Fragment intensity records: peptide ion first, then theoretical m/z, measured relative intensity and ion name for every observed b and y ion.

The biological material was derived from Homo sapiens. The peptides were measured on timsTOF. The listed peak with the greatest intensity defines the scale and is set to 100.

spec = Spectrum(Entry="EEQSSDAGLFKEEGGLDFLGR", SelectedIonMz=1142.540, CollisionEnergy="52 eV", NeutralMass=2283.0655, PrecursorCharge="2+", peaks=[(232.140,63,"y2+"),(345.224,66,"y3+"),(474.183,60,"b4+"),(492.293,100,"y4+"),(676.242,51,"b6+"),(747.279,41,"b7+"),(804.301,57,"b8+"),(834.447,44,"y8+"),(1092.532,24,"y10+"),(1220.627,31,"y11+")])

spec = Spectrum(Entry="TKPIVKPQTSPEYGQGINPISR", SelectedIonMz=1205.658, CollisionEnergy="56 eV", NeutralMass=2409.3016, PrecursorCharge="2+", peaks=[(440.287,55,"b4+"),(472.288,100,"y4+"),(539.355,53,"b5+"),(667.450,100,"b6+"),(941.516,39,"y9+"),(993.609,63,"b9+"),(1080.641,37,"b10+")])

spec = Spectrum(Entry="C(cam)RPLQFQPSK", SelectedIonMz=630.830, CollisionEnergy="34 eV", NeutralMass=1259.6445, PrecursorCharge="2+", peaks=[(234.145,63,"y2+"),(317.139,75,"b2+"),(331.198,72,"y3+"),(527.276,100,"b4+"),(655.334,57,"b5+"),(802.403,73,"b6+"),(930.461,72,"b7+"),(944.520,59,"y8+"),(1114.546,50,"b9+")])

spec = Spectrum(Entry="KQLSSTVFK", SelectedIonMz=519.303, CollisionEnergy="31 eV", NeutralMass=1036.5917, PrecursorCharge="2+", peaks=[(294.181,47,"y2+"),(370.245,21,"b3+"),(457.277,33,"b4+"),(494.297,16,"y4+"),(581.329,25,"y5+"),(645.357,54,"b6+"),(668.361,67,"y6+"),(744.425,64,"b7+"),(781.445,100,"y7+"),(891.493,32,"b8+"),(909.504,87,"y8+")])

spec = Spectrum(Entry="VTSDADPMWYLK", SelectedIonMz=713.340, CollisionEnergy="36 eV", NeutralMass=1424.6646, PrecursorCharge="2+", peaks=[(403.182,100,"b4+"),(423.260,18,"y3+"),(589.246,58,"b6+"),(609.340,50,"y4+"),(740.380,57,"y5+"),(837.433,85,"y6+"),(952.460,30,"y7+"),(1023.497,9,"y8+"),(1225.556,58,"y10+")])

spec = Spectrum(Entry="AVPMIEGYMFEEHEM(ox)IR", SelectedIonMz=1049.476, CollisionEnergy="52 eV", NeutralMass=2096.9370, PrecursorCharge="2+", peaks=[(512.290,100,"b5+"),(698.354,66,"b7+"),(861.417,57,"b8+"),(959.425,45,"y7+"),(1237.534,10,"y9+")])

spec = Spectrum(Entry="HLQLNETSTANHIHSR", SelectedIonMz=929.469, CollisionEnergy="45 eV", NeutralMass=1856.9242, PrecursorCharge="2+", peaks=[(399.210,24,"y3+"),(492.293,13,"b4+"),(512.294,100,"y4+"),(649.353,58,"y5+"),(735.378,43,"b6+"),(763.396,51,"y6+"),(1022.513,74,"y9+"),(1252.603,96,"y11+"),(1366.646,13,"y12+")])

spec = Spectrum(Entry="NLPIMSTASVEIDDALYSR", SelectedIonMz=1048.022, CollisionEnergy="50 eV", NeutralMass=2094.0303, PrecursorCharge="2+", peaks=[(325.187,88,"b3+"),(425.214,26,"y3+"),(569.312,100,"b5+"),(609.336,70,"y5+"),(656.344,56,"b6+"),(724.362,51,"y6+"),(757.391,73,"b7+"),(828.428,34,"b8+"),(839.389,63,"y7+"),(915.460,69,"b9+"),(952.473,92,"y8+"),(1081.516,23,"y9+"),(1180.584,72,"y10+"),(1267.616,50,"y11+"),(1338.654,46,"y12+"),(1439.701,42,"y13+"),(1526.733,52,"y14+")])

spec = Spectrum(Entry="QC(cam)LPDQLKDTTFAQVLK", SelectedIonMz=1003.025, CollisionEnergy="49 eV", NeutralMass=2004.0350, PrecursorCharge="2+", peaks=[(260.197,100,"y2+"),(289.096,100,"b2+"),(402.181,50,"b3+"),(705.429,86,"y6+"),(1022.552,73,"y9+"),(1150.647,64,"y10+"),(1263.731,39,"y11+")])

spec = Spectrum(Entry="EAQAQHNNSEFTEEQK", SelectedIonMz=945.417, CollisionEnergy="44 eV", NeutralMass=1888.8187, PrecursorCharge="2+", peaks=[(528.241,57,"b5+"),(779.343,63,"b7+"),(980.418,55,"b9+"),(1109.461,63,"b10+"),(1225.533,53,"y10+"),(1362.592,100,"y11+"),(1615.662,47,"b14+")])

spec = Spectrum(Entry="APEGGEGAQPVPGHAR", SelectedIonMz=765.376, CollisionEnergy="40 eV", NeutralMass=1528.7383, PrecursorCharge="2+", peaks=[(175.119,38,"y1+"),(355.161,26,"b4+"),(537.289,60,"y5+"),(541.225,33,"b6+"),(598.247,28,"b7+"),(636.358,30,"y6+"),(669.284,76,"b8+"),(733.410,59,"y7+"),(797.342,100,"b9+"),(861.469,33,"y8+"),(932.506,33,"y9+"),(989.528,4,"y10+"),(993.464,27,"b11+"),(1118.570,12,"y11+"),(1232.613,31,"y13+"),(1355.634,35,"b15+")])

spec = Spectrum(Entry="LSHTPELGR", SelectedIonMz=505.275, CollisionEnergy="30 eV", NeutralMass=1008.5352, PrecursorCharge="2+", peaks=[(338.182,51,"b3+"),(345.224,41,"y3+"),(439.230,34,"b4+"),(536.283,81,"b5+"),(571.320,100,"y5+"),(672.367,37,"y6+"),(778.409,64,"b7+"),(809.426,37,"y7+"),(896.458,31,"y8+")])